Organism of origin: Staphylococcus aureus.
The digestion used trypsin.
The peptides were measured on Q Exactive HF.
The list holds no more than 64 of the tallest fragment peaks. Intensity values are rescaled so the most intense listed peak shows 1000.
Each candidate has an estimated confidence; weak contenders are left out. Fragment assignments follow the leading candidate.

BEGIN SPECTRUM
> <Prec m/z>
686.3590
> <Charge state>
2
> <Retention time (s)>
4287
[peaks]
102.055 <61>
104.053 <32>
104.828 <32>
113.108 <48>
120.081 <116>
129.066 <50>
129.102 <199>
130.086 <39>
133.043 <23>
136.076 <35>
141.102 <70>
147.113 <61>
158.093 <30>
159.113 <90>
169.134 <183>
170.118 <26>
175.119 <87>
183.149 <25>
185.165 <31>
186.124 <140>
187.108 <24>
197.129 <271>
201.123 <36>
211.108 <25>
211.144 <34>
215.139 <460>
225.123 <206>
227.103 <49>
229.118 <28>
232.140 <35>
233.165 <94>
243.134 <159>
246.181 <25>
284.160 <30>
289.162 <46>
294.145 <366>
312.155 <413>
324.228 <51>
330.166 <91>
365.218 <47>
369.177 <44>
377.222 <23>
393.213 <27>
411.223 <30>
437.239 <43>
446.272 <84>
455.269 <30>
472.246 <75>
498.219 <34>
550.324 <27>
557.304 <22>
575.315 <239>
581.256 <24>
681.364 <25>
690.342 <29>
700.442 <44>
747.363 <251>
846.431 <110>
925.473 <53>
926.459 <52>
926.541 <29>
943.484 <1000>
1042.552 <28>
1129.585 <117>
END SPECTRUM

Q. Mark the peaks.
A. y_1 +R 175.119 | y_2 +G 232.140 | y_4 +TL 446.272 | y_5 +E 575.315 | y_6 +D 690.342 | y_7 +G 747.363 | y_8 +V 846.431 | y_9 +P 943.484 | y_9++ 472.246 | y_10 +V 1042.552 | y_11 +S 1129.585 | b_2 +EI 243.134 | b_3 +S 330.166 | y_1-NH3 158.093 | y_5-H2O 557.304 | y_9-H2O 925.473 | b_2-H2O 225.123 | b_3-H2O 312.155 | b_4-H2O 411.223 | a_1 102.055 | a_2 215.139 | int. SV-CO 159.113 | int. VP-CO 169.134 | int. SV 187.108 | int. VP 197.129 | int. IS 201.123 | int. SVP 284.160 | int. PVGD 369.177 | int. PVGDE 498.219

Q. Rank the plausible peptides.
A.
1. EISVPVGDETLGR 0.99

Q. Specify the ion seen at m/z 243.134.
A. The ion at m/z 243.134 is b_2, corresponding to the first 2 residues (EI), charge 1+.